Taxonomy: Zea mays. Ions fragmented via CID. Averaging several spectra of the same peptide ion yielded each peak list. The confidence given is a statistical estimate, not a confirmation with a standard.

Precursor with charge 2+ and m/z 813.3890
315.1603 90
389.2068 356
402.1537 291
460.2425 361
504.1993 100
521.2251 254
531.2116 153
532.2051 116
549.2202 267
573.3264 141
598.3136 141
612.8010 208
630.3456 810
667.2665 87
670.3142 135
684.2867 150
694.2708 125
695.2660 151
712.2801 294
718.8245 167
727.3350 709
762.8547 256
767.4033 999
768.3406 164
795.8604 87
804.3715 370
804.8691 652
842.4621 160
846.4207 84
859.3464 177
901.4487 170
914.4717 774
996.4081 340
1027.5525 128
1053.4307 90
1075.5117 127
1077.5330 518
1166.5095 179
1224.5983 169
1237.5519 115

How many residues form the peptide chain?
Peptide length = 15 residues.

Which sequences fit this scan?
TANDFYFHGLAGQGK (confidence 99%)

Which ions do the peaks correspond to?
389.2068 [y4], 460.2425 [y5], 573.3264 [y6], 630.3456 [y7], 767.4033 [y8], 914.4717 [y9], 1077.5330 [y10], 1224.5983 [y11], 612.8010 [y11++], 670.3142 [y12++], 727.3350 [y13++], 762.8547 [y14++], 402.1537 [b4], 549.2202 [b5], 712.2801 [b6], 859.3464 [b7], 996.4081 [b8], 1053.4307 [b9], 1166.5095 [b10], 1237.5519 [b11], 315.1603 [y3-NH3], 718.8245 [y13-NH3++], 531.2116 [b5-H2O], 694.2708 [b6-H2O], 695.2660 [b6-NH3], 521.2251 [a5], 684.2867 [a6], 804.3715 [p-H2O++], 804.8691 [p-NH3++]

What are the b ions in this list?
b4, b5, b6, b7, b8, b9, b10 and b11.

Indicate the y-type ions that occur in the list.
y4, y5, y6, y7, y8, y9, y10, y11, y12, y13 and y14.

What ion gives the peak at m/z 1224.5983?
The ion observed at m/z 1224.5983 is y11. It represents the last 11 residues (FYFHGLAGQGK), charge 1+.

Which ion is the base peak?
m/z 767.4033 is labelled y8, which refers to the last 8 residues (HGLAGQGK), charge 1+.